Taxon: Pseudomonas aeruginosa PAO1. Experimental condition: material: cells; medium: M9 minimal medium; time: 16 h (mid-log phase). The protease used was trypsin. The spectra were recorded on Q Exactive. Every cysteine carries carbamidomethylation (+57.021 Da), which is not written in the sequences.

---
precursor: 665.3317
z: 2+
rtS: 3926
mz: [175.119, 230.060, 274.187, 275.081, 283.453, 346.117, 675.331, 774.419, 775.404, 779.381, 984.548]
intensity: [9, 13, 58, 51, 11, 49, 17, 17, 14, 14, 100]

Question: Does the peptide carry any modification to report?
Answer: None to report.

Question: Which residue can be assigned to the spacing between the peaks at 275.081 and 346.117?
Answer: Observed 71.036, residue mass 71.037, matched to alanine (A).

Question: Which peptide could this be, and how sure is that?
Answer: CNAPLVATNDVR
Confidence: high

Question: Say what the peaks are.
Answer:
y1	175.119
y2	274.187
b2	275.081
b3	346.117
y9	984.548

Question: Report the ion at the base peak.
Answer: At m/z 984.548: y9, corresponding to the last 9 residues (PLVATNDVR), charge 1+.

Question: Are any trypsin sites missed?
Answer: None.

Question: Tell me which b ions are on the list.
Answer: b2 and b3.